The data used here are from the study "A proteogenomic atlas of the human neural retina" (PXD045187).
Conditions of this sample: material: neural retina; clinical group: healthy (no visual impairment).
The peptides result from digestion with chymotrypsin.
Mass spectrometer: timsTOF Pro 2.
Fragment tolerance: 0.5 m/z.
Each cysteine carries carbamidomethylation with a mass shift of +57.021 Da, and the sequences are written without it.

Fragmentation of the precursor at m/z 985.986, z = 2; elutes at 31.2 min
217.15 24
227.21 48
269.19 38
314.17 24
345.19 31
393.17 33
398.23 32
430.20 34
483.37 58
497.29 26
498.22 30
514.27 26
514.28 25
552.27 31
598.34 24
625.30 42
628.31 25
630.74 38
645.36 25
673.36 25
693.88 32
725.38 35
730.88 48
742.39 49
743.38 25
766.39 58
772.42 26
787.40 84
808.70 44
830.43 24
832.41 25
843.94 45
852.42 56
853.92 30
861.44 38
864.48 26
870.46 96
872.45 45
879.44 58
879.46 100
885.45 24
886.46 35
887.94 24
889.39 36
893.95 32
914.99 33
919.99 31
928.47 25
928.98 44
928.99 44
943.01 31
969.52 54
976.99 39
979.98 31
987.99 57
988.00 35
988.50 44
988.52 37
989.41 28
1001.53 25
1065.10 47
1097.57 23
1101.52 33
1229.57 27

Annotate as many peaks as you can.
y2 269.19 | y3 398.23 | y4 497.29 | y9 1101.52 | y10 1229.57 | y15++ 893.95 | b3 314.17 | b7 742.39 | b8 870.46 | b9 969.52 | b10 1097.57 | b6-H2O 625.30 | a5 514.27 | precursor-H2O++ 976.99 | b7 iso1 743.38

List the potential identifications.
SPEDLTVKVQDDFVEIH, confident

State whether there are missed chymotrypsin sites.
2 missed: after L5 and F13.

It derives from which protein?
Alpha-crystallin A chain (CRYAA, P02489), residues 81 to 97.

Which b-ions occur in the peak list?
b3, b7, b8, b9 and b10.